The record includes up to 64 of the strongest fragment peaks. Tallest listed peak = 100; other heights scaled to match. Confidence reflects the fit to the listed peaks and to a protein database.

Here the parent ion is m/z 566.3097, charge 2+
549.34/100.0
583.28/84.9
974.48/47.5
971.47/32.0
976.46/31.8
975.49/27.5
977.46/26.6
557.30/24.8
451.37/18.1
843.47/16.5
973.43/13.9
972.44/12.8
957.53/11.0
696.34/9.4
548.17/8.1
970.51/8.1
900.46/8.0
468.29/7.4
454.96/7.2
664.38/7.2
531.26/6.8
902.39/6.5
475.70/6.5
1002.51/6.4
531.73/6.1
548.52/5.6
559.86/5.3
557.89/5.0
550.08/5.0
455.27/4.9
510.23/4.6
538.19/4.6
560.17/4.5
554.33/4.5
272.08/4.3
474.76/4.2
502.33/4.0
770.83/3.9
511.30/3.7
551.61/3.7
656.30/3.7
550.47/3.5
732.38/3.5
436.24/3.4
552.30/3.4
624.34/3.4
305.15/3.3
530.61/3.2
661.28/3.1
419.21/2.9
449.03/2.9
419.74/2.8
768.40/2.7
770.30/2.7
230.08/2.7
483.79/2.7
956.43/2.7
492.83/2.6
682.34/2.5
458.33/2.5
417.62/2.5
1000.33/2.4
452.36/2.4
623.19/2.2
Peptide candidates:
  [+304.2071]-YDLFGGR, probability 99%
Modified residues: a TMTpro tag on the N-terminus; Calculated mass: 1130.6045 Da; Error: +0.3 ppm; Bond coverage: 6 of 6; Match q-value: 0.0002; Observed mass: 1130.605 Da
Annotated peaks: 549.34 (y5), 583.28 (b2), 557.30 (precursor-H2O 2+), 843.47 (b4), 957.53 (b6), 696.34 (b3), 900.46 (b5), 468.29 (b1), 664.38 (y6), 531.26 (y5-H2O), 436.24 (y4), 419.21 (y4-NH3)

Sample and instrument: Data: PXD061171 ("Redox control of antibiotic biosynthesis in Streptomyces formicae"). Species of origin: Streptomyces formicae. Conditions of this sample: material: whole-cell biomass; medium: SFM agar; time: 5 days growth. Digestion enzyme: trypsin. The instrument was Orbitrap Eclipse, and the fragmentation method was CID. The fragment scans are low resolution (about ±0.5 m/z).